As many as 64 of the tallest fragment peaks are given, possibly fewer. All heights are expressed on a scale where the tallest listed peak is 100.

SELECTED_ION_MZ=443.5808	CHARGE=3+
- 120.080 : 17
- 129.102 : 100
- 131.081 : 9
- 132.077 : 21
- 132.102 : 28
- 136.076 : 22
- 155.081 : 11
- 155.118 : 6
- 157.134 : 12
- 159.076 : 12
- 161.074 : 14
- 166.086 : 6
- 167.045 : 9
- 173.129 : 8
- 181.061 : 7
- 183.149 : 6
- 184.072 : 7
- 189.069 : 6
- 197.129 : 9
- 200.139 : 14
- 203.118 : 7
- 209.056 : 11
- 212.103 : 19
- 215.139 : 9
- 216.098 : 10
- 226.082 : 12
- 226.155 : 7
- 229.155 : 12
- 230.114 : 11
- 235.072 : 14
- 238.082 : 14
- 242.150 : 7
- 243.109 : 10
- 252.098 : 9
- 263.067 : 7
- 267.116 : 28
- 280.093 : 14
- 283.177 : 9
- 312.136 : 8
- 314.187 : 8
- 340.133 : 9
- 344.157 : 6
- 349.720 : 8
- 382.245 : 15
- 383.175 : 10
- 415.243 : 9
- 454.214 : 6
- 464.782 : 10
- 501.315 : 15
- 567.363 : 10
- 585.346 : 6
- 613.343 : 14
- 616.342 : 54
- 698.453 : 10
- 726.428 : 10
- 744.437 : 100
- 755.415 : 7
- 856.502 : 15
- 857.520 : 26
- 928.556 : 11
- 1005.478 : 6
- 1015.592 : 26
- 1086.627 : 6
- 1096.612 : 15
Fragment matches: 132.102 (y1 +L); 501.315 (y4 +RNV); 616.342 (y5 +D); 744.437 (y6 +K); 857.520 (y7 +I); 928.556 (y8 +A); 464.782 (y8^2); 1015.592 (y9 +S); 1086.627 (y10 +A); 243.109 (b2 +NQ); 726.428 (y6-18); 226.082 (b2-17); 212.103 (int(ASA-18)); 230.114 (int(ASA))
Call: NQASAIKDRNVL [99%]
Precursor error: -0.2 ppm
Share of listed intensity explained: 35%
Bond coverage: 8 of 11
Protein's organism: Caenorhabditis elegans
Residues whose order the peaks leave open: N1-Q2, R9-V11

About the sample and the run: In terms of species, the sample is from Caenorhabditis elegans. Sample details: strain: syp-4::ha(ie29); gfp::cosa-1(meIs8); genotype: HA-tagged SYP-4, GFP-tagged COSA-1; material: meiotic nuclei from germline; time: young adult (48 hours after L1); medium: peptone-enriched nematode growth medium with E. coli OP50; treatment: bait: anti-HA antibody (SYP-4::HA); extract: anti-HA immunoprecipitation, in-gel digestion. The peptides result from digestion with chymotrypsin.